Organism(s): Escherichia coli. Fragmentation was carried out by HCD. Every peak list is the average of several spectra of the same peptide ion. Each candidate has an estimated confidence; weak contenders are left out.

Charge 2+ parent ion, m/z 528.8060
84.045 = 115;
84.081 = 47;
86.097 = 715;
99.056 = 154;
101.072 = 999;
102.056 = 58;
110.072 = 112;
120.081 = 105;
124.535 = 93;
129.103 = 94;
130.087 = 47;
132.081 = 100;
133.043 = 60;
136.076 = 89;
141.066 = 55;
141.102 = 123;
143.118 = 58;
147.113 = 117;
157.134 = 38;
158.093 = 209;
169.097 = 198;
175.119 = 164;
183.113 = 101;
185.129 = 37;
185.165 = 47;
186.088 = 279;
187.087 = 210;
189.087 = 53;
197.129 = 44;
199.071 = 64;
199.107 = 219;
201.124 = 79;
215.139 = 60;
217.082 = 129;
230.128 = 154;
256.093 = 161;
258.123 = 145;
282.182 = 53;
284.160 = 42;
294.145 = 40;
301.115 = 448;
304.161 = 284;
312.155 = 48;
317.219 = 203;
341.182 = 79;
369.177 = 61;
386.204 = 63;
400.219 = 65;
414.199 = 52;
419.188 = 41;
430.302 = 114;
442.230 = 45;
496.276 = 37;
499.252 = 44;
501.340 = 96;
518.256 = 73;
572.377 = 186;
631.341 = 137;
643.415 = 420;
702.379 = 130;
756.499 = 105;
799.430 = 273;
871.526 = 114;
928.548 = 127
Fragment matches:
m/z 147.113: y1
m/z 317.219: y3
m/z 430.302: y4
m/z 501.340: y5
m/z 572.377: y6
m/z 643.415: y7
m/z 756.499: y8
m/z 871.526: y9
m/z 928.548: y10
m/z 186.088: b2
m/z 301.115: b3
m/z 414.199: b4
m/z 129.103: y1-H2O
m/z 130.087: y1-NH3
m/z 101.072: a1
m/z 158.093: a2
m/z 386.204: a4
m/z 157.134: int(IA-CO)
m/z 185.129: int(IA)
m/z 84.081: imm. K-NH3
m/z 86.097: imm. L/I
Putative peptide: (+57.02)-AGDIAAAIGLK
Posterior probability: 0.99
Modifications: carbamidomethylation on the N-terminus
Calculated mass: 1055.5975 Da
Explained intensity: 51%
Backbone bonds with an ion: 9 of 10